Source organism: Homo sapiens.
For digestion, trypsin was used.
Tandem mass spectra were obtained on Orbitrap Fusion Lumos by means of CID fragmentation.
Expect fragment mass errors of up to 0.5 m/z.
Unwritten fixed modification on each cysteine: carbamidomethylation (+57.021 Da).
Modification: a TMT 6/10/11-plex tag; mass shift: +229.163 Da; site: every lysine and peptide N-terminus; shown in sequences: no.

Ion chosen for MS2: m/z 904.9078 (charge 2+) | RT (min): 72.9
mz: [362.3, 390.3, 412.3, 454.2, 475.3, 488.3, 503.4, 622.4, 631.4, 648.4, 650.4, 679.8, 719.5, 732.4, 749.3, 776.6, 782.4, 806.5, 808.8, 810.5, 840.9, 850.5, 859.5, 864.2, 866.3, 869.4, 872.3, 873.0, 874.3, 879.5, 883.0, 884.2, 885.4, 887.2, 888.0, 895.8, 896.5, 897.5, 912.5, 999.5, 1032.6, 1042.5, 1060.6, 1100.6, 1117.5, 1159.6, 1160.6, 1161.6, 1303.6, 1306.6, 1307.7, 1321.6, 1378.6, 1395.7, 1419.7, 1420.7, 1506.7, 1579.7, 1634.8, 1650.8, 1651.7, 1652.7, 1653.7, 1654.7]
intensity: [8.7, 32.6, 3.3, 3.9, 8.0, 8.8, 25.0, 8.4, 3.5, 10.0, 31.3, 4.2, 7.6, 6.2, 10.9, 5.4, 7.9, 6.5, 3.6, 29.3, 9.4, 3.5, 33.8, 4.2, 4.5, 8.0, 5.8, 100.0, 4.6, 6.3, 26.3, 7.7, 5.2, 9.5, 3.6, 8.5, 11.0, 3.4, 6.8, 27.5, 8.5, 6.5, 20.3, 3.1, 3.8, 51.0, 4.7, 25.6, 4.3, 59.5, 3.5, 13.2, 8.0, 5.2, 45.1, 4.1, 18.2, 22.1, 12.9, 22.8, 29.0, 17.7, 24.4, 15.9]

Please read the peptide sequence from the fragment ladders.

The precursor's neutral mass is 1807.801 Da, given m/z 904.9078 and charge 2+.

Start at 19.018 (water plus a proton) and follow the y series from the C-terminus:
y 488.3: +469.3 = an open gap
y 648.4: +160.1 = C(+57.02)
y 749.3: +100.9 = T
y 912.5: +163.2 = Y
y 999.5: +87.0 = S
y 1159.6: +160.1 = C(+57.02)
y 1306.6: +147.0 = F
y 1419.7: +113.1 = L/I
From the final y ion to the full peptide (MH+): 389.1 = C(+57.02) with the terminal +229.16

The b series goes from the N-terminus, and its starting value is a proton (1.007):
b1 390.3: +389.3 = C(+57.02) with the terminal +229.16
b2 503.4: +113.1 = L/I
b3 650.4: +147.0 = F
b4 810.5: +160.1 = C(+57.02)
b5 897.5: +87.0 = S
b6 1060.6: +163.1 = Y
b7 1161.6: +101.0 = T
b8 1321.6: +160.0 = C(+57.02)
b9 1378.6: +57.0 = G
b10 1506.7: +128.1 = Q
b11 1634.8: +128.1 = Q
From the last b ion to the whole peptide (MH+ - H2O): 156.0 = R

The match is the peptide CLFCSYTCGQQR. Its calculated mass is 1807.801 Da. The ladders do not distinguish L from I.

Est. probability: 99%
Labelled peaks:
- 1306.6: y10
- 1159.6: y9
- 1419.7: y11
- 390.3: b1
- 650.4: b3
- 810.5: b4
- 999.5: y8
- 1161.6: b7
- 503.4: b2
- 1060.6: b6
- 1506.7: b10
- 1321.6: b8
- 1634.8: b11
- 749.3: y6
- 648.4: y5
- 488.3: y4
- 362.3: a1
- 895.8: prec-H2O(2+)
- 622.4: a3
- 869.4: a5
- 475.3: a2
- 1378.6: b9
- 782.4: a4
- 912.5: y7
- 1042.5: b6-H2O
- 879.5: b5-H2O
- 732.4: y6-NH3
- 1160.6: y9+i
- 1303.6: b8-H2O
- 1420.7: y11+i
- 1307.7: y10+i
- 631.4: y5-NH3
- 897.5: b5